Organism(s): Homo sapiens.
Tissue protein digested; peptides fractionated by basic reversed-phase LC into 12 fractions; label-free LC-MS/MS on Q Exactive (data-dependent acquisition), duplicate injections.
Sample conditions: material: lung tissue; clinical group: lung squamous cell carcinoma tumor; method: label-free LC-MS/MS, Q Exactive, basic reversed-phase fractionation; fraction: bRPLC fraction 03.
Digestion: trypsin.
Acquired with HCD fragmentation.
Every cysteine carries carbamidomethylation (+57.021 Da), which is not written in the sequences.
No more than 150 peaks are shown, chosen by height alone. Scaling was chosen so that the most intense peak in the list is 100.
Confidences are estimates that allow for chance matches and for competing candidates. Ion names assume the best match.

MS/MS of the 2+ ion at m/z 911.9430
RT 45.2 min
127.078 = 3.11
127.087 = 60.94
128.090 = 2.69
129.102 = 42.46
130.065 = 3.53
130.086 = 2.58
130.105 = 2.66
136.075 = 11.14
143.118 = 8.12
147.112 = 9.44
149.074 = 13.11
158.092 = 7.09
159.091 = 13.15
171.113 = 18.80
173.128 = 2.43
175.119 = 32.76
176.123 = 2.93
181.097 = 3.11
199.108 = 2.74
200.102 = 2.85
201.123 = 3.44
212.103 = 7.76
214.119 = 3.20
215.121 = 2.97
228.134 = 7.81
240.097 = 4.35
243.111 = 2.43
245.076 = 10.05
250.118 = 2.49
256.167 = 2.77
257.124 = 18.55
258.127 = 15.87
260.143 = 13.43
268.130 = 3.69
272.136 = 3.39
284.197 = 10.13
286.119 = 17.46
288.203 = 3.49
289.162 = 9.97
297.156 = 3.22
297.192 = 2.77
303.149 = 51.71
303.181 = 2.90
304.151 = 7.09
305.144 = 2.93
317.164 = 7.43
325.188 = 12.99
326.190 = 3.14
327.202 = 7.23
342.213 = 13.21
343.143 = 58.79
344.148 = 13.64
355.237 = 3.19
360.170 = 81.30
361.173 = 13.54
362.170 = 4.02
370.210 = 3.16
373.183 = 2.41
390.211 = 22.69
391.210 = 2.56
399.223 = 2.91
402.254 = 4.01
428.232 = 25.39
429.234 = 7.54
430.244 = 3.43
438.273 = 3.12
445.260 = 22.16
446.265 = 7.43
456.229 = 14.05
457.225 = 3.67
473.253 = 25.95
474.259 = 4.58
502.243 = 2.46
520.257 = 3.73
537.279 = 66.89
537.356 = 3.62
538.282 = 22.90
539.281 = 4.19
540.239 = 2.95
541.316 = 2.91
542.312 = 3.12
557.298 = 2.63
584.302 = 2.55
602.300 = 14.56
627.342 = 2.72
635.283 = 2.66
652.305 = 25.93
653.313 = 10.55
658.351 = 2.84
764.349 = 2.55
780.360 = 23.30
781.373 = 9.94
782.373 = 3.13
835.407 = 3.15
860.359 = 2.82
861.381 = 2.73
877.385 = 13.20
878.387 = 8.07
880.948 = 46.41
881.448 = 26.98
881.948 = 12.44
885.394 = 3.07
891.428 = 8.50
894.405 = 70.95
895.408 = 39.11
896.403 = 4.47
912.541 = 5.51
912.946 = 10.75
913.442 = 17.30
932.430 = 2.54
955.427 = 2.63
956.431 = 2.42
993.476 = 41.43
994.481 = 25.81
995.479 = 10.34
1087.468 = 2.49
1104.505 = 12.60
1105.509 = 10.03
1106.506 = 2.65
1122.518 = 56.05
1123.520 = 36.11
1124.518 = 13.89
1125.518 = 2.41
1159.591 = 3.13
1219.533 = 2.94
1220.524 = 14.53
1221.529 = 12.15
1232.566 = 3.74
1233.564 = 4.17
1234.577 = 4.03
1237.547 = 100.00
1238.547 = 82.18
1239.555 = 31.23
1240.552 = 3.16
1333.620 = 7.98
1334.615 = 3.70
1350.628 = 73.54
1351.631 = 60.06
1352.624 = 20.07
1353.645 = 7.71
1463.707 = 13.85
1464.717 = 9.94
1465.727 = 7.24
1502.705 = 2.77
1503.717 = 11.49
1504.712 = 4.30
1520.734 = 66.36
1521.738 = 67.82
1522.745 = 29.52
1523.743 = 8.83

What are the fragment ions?
int. GL-28 at 143.12, y1-17 at 158.09, int. GL at 171.11, y1 at 175.12, y1 isotope at 176.12, int. VN at 214.12, int. NQ at 243.11, int. DE at 245.08, y2-17 at 272.14, int. GLI at 284.20, b2-17 at 286.12, y2 at 289.16, b2 at 303.15, b2 isotope at 304.15, b3-17 at 343.14, int. DEV at 344.15, b3 at 360.17, b3 isotope at 361.17, y3-17 at 373.18, y3 at 390.21, int. GLID at 399.22, a4 at 445.26, a4 isotope at 446.27, b4-17 at 456.23, b4 at 473.25, b4 isotope at 474.26, y4 at 537.28, y4 isotope at 538.28, y4 2nd isotope at 539.28, y5-17 at 635.28, y5 at 652.31, y5 isotope at 653.31, y6 at 780.36, y7-17 at 877.39, y7-17 isotope at 878.39, y7 at 894.41, y7 isotope at 895.41, y7 2nd isotope at 896.40, y8 at 993.48, y8 isotope at 994.48, y8 2nd isotope at 995.48, y9-18 at 1104.51, y9-18 isotope at 1105.51, y9-18 2nd isotope at 1106.51, y9 at 1122.52, y9 isotope at 1123.52, y9 2nd isotope at 1124.52, y9 3rd isotope at 1125.52, y10-18 at 1219.53, y10-17 at 1220.52, y10-17 isotope at 1221.53, y10 at 1237.55, y10 isotope at 1238.55, y10 2nd isotope at 1239.56, y10 3rd isotope at 1240.55, y11 at 1350.63, y11 isotope at 1351.63, y11 2nd isotope at 1352.62, y12 at 1463.71, y12 isotope at 1464.72, y12 2nd isotope at 1465.73, y13-17 at 1503.72, y13-17 isotope at 1504.71, y13 at 1520.73, y13 isotope at 1521.74, y13 2nd isotope at 1522.75, y13 3rd isotope at 1523.74

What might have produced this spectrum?
(+43.01)-MKGLIDEVNQDFTNR (0.98)